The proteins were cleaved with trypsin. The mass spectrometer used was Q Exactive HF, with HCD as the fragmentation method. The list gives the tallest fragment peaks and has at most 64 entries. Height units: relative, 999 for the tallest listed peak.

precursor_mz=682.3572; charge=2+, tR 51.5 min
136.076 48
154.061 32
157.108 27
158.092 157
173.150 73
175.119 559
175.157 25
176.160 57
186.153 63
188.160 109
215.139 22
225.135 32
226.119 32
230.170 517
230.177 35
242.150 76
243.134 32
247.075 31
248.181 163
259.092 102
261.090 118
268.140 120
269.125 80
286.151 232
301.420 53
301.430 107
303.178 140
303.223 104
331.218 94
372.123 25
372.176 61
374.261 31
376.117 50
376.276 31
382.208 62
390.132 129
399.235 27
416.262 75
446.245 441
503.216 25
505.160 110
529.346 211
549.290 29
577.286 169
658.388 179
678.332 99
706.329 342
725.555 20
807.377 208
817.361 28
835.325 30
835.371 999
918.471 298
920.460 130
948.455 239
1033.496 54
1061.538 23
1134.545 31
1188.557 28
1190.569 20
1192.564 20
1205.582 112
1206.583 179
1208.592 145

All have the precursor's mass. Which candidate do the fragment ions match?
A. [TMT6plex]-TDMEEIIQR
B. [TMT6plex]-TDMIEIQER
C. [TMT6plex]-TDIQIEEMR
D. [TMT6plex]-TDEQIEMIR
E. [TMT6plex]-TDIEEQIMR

Final answer: A, [TMT6plex]-TDMEEIIQR. Matched b and y fragment ions: 14 for A, 6 for B, 5 for C, 5 for D and 5 for E.

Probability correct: 99%
What each peak is: 157.108 y1-H2O, 158.092 y1-NH3, 175.119 y1, 215.139 internal EI-CO, 230.170 cleaved tag, 242.150 internal IQ, 243.134 internal EI, 247.075 internal DM, 259.092 internal EE, 261.090 internal ME, 286.151 y2-NH3, 303.178 y2, 303.223 a1, 331.218 b1, 372.123 internal MEE-H2O, 372.176 internal EEI, 376.117 internal DME, 390.132 internal MEE, 399.235 y3-NH3, 416.262 y3, 446.245 b2, 503.216 internal MEEI, 505.160 internal DMEE, 529.346 y4, 549.290 a3, 577.286 b3, 658.388 y5, 678.332 a4, 706.329 b4, 807.377 a5, 817.361 b5-H2O, 835.371 b5, 918.471 y7, 920.460 a6, 948.455 b6, 1033.496 y8, 1061.538 b7